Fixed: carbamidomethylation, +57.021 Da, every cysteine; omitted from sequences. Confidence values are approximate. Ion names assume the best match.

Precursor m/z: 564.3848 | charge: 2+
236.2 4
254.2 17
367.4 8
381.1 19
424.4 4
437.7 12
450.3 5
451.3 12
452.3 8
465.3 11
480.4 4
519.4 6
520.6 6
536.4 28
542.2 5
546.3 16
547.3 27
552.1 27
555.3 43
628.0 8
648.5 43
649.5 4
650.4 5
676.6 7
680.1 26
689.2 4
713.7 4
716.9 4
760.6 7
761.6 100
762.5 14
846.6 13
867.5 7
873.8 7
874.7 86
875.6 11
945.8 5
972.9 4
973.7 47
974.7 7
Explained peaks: b7 761.6; b8 874.7; b9 973.7; b6 648.5; precursor-H2O²⁺ 555.3; y2 254.2; b7 M+1 762.5; a8 846.6; b8 M+1 875.6; y3 367.4; y6 676.6; b9 M+1 974.7; a9 945.8; a4 424.4; b6 M+1 649.5; y4 480.4; y2-H2O 236.2
Top hit: R[Label:13C(6)15N(4)]ATIPVLIVK[Label:13C(6)15N(2)], probability 99%
PTMs: a heavy SILAC label on R1 and a heavy SILAC label on K10 | Monoisotopic mass: 1126.7557 Da | Precursor mass error: -0.6 ppm | Bond coverage: 5 of 9 | Protein match: Universal stress protein family protein (NWMN_1600, A0A0H3K8R0) | Protein positions: 128-137 | Organism: Staphylococcus aureus | Measured neutral mass: 1126.755 Da | Order taken from the database: R1-I4, P5-V6

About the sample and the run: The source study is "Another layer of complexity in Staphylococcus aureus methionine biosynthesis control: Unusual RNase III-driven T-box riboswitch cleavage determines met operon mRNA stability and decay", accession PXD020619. Sample origin: Staphylococcus aureus subsp. aureus str. Newman. Cleaved with trypsin. Which fragmentation method? CID. Expect fragment mass errors of up to 0.5 m/z.